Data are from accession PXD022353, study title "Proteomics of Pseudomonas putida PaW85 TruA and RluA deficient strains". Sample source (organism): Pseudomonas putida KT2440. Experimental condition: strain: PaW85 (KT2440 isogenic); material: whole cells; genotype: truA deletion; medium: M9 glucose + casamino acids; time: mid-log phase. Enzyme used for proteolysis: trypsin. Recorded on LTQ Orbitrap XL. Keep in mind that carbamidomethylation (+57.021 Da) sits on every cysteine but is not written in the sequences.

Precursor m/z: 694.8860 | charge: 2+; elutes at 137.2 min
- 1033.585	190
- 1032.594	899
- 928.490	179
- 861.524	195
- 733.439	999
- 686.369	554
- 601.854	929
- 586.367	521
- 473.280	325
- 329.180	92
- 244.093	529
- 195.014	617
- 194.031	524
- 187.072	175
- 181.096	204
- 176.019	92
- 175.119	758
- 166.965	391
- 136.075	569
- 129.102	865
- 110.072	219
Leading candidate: GEGLGNKFLANIR - 0.99
Mods: none; Calculated monoisotopic mass: 1387.7572 Da; Precursor error: +0.2 ppm; Intensity explained: 60%; From protein: Ribosome-binding ATPase YchF (ychF, Q88PX9); Protein's organism: Pseudomonas putida; Neutral mass: 1387.757 Da
Identified fragments:
- 1033.585	190 (?)
- 1032.594	899 (y9)
- 928.490	179 (?)
- 861.524	195 (y7)
- 733.439	999 (y6)
- 686.369	554 (prec-17^2)
- 601.854	929 (y11^2)
- 586.367	521 (y5)
- 473.280	325 (y4)
- 329.180	92 (?)
- 244.093	529 (b3)
- 195.014	617 (?)
- 194.031	524 (?)
- 187.072	175 (b2)
- 181.096	204 (?)
- 176.019	92 (?)
- 175.119	758 (y1)
- 166.965	391 (?)
- 136.075	569 (?)
- 129.102	865 (?)
- 110.072	219 (?)